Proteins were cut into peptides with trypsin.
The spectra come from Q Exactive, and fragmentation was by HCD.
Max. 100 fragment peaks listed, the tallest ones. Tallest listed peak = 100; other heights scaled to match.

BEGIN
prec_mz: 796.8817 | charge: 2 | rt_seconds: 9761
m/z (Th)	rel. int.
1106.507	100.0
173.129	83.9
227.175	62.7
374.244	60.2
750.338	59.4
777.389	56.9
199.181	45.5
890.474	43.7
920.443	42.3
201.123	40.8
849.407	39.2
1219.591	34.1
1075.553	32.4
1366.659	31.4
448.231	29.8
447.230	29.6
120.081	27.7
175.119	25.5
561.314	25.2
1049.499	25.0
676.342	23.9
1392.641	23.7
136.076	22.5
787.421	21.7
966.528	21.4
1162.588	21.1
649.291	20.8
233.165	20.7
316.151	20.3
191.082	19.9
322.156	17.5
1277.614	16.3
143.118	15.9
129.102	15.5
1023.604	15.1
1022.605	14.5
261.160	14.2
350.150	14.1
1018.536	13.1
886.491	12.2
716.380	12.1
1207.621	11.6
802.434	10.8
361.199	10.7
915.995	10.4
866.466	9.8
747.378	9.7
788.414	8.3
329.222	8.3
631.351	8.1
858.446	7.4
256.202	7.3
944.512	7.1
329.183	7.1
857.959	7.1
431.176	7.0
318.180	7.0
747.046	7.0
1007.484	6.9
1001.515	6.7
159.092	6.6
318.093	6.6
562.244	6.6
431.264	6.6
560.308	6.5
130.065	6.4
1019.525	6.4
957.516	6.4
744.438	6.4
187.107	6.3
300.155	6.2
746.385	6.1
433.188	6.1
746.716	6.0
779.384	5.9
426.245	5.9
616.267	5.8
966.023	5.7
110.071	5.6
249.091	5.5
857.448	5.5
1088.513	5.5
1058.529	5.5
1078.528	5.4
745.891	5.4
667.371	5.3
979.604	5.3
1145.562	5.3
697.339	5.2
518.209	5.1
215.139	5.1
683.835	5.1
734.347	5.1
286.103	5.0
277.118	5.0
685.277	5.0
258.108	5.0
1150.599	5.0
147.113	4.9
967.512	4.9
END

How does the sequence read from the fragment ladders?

The precursor at m/z 796.8817 with charge 2+ has a neutral mass of 1591.749 Da.

y ladder, read from the C-terminal end, beginning with water plus a proton (19.018):
y1 175.119: +156.101 = R
y2 361.199: +186.080 = W
y3 448.231: +87.032 = S
y4 561.314: +113.083 = L/I
y5 676.342: +115.028 = D
y6 777.389: +101.047 = T
y7 890.474: +113.085 = L/I
y8 1018.536: +128.062 = Q
y9 1075.553: +57.017 = G
y10 1162.588: +87.035 = S
y11 1277.614: +115.026 = D
y12 1392.641: +115.027 = D
Final y -> MH+: 200.12 = a gap consistent with L/I + S, or T + V

Starting from a proton (1.007), the b series reads from the N-terminus:
b2 201.123: +200.116 = a gap consistent with L/I + S, or T + V
b3 316.151: +115.028 = D
b4 431.176: +115.025 = D
b5 518.209: +87.033 = S

Partial sequence: [200.116 Da]DDSGQLTDLSWR. I and L are not distinguished.

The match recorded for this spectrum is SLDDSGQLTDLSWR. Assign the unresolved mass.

The gap of 200.116 is SL, calculated 200.116.
Peptide mass: 1591.748 Da (calculated).

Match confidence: 0.99
Peaks accounted for: W immonium = 159.092; a2 = 173.129; y1 = 175.119; b2 = 201.123; b3 = 316.151; internal-DDS = 318.093; y2 = 361.199; b4 = 431.176; y3 = 448.231; b5 = 518.209; y4 = 561.314; y5 = 676.342; b7-H2O = 685.277; y6 = 777.389; y7 = 890.474; y8-NH3 = 1001.515; y8 = 1018.536; y9-NH3 = 1058.529; y9 = 1075.553; y10-NH3 = 1145.562; y10 = 1162.588; y11 = 1277.614; y12 = 1392.641
Apparently also in the isolation window: IIFLGEAVTSDSANR (2+), giving b2 = 227.175; b3 = 374.244; y4 = 447.230; y6 = 649.291; y7 = 750.338; y8 = 849.407; y9 = 920.443; y11 = 1106.507; y12 = 1219.591; y13 = 1366.659